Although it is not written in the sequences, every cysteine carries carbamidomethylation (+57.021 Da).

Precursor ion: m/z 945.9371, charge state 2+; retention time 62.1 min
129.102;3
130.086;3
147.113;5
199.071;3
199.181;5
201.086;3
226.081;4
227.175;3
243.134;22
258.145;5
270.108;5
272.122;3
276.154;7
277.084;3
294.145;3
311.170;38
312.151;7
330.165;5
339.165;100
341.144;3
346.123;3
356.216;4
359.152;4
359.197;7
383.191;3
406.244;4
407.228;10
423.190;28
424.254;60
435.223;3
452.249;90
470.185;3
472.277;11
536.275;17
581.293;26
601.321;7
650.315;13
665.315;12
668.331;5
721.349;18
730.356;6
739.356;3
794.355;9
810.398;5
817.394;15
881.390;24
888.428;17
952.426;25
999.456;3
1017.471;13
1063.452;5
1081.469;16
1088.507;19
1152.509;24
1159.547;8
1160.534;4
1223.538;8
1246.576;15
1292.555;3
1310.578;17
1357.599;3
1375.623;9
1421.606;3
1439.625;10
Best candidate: [Gln->pyro-Glu]-QNLIESAAEASEELM[Oxidation]EK
Reliability: 99%
Mods: cyclisation to pyroglutamate on the N-terminus and oxidation on M15
Theoretical neutral mass: 1889.8564 Da
Error: +1.7 ppm
Matched intensity: 93%
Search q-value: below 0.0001
Observed mass: 1889.860 Da
Order not fixed by the main ion series: Q1-N2
Fragment assignments: y1-H2O (129.102); y1-NH3 (130.086); y1 (147.113); int. LI-CO (199.181); int. AE (201.086); b2 (226.081); int. LI (227.175); int. IE (243.134); y2-H2O (258.145); int. AAE (272.122); y2 (276.154); int. M[Oxidation]E (277.084); a3 (311.170); int. IES (330.165); b3 (339.165); int. SEE (346.123); int. LIE (356.216); int. ESAA (359.152); y3 (423.190); a4 (424.254); b4-NH3 (435.223); b4 (452.249); y4-CH4SO (472.277); y4 (536.275); b5 (581.293); y5-CH4SO (601.321); b6-H2O (650.315); y5 (665.315); b6 (668.331); b7-H2O (721.349); y6-CH4SO (730.356); b7 (739.356); y6 (794.355); b8 (810.398); y7-CH4SO (817.394); y7 (881.390); y8-CH4SO (888.428); y8 (952.426); y9-CH4SO (1017.471); y9-H2O (1063.452); y9 (1081.469); y10-CH4SO (1088.507); y10 (1152.509); y11-CH4SO (1159.547); y11 (1223.538); y12-CH4SO (1246.576); y12-H2O (1292.555); y12 (1310.578); y13-CH4SO (1375.623); y13-H2O (1421.606); y13 (1439.625)

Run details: Enzyme: trypsin. Setup: Q Exactive, HCD.